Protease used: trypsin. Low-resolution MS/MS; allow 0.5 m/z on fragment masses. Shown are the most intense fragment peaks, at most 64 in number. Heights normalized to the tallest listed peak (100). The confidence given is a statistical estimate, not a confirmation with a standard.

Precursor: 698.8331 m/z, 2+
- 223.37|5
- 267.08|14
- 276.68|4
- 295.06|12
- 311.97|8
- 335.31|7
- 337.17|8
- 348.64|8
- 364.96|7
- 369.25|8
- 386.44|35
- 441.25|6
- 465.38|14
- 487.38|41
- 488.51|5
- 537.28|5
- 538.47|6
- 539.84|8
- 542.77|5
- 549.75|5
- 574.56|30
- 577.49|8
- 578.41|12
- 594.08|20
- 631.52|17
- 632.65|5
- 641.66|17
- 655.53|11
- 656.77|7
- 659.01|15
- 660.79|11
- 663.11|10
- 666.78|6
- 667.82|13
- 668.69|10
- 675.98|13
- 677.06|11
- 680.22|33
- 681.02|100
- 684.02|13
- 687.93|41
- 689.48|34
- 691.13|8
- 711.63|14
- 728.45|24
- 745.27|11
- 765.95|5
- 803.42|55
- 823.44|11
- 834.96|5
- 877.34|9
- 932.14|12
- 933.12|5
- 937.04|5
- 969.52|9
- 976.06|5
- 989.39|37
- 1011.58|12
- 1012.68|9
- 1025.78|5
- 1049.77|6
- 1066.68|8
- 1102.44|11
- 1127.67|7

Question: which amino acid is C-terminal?
Arginine, R.

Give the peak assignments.
386.44: y3, 487.38: y4, 574.56: y5, 803.42: y7, 989.39: y8, 1102.44: y9, 295.06: b2, 823.44: b6, 1011.58: b8, 369.25: y3-NH3, 267.08: a2, 689.48: prec-H2O²⁺, 488.51: y4 13C, 1012.68: b8 13C

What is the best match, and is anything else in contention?
MYIWTQSTPNR
Assignment confidence: 98%

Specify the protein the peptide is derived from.
Extracellular metalloproteinase (M408DRAFT_93800, A0A0C3BBV4), residues 384 to 394.

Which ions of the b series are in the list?
b2, b6 and b8.

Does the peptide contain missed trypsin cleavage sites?
No missed sites.

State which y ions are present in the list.
y3, y4, y5, y7, y8 and y9.